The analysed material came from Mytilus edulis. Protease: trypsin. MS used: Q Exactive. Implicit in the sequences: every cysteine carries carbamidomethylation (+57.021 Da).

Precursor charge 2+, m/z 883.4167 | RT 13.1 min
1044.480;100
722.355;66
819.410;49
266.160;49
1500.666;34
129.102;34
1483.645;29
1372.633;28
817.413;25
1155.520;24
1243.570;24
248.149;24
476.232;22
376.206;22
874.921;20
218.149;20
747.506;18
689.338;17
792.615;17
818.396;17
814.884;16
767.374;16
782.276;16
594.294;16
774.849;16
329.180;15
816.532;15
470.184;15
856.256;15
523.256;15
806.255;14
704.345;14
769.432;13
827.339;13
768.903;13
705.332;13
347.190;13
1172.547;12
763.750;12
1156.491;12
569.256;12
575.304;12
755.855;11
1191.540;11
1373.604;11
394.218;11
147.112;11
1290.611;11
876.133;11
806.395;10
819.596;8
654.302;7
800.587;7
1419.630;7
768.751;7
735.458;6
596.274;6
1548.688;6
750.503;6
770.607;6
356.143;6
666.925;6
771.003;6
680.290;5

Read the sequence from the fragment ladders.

For the precursor at m/z 883.4167 in charge state 2+, the neutral mass is 1764.819 Da.

y ladder as read from the C-terminus, with water plus a proton (19.018) as the base:
y1 147.112: +128.094 = K
y2 218.149: +71.037 = A
y3 347.190: +129.041 = E
y4 476.232: +129.042 = E
y5 575.304: +99.072 = V
y6 689.338: +114.034 = N
y7 818.396: +129.058 = E
y9 1044.480: +226.084 = possibly E + P
y10 1172.547: +128.067 = Q
y11 1243.570: +71.023 = A
y13 1500.666: +257.096 = possibly C(+57.02) + P, or E + Q
Delta mass, final y ion to intact peptide (MH+): 265.16 = possibly H + K

b series, read from the N-terminus, beginning at a proton (1.007):
b2 266.160: +265.153 = possibly H + K
b3 394.218: +128.058 = Q
b4 523.256: +129.038 = E
b5 594.294: +71.038 = A
b6 722.355: +128.061 = Q
b7 819.410: +97.055 = P
b(n) 1191.540: +372.130 = an unassigned stretch
b(n) 1290.611: +99.071 = V
b(n) 1548.688: +258.077 = possibly E + E
Last b ion to MH+ minus water: 199.13 = possibly A + K

Between the cleavages of b 819.410 and y 818.396, by the precursor mass: 129.03 = E

Combined: [265.153 Da]QEAQPEENVEEAK. These steps give only the mass of each gap.

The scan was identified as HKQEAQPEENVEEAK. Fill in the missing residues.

- HK: calculated 265.154, observed 265.153
The peptide's calculated mass is 1764.828 Da.

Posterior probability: 99%
Peaks accounted for: {"y9": 1044.480, "b6": 722.355, "b7": 819.410, "b2": 266.160, "y13": 1500.666, "y1-H2O": 129.102, "y13-NH3": 1483.645, "y12": 1372.633, "y10-NH3": 1155.520, "y11": 1243.570, "b2-H2O": 248.149, "y4": 476.232, "b3-H2O": 376.206, "precursor-NH3++": 874.921, "y2": 218.149, "y6": 689.338, "y7": 818.396, "y14++": 814.884, "b5": 594.294, "b13++": 774.849, "y3-H2O": 329.180, "PEEN internal": 470.184, "b4": 523.256, "b6-H2O": 704.345, "b6-NH3": 705.332, "y3": 347.190, "y10": 1172.547, "PEENV internal": 569.256, "y5": 575.304, "b10": 1191.540, "b3": 394.218, "y1": 147.112, "b11": 1290.611, "b12": 1419.630, "b10++": 596.274, "b13": 1548.688, "PEE internal": 356.143}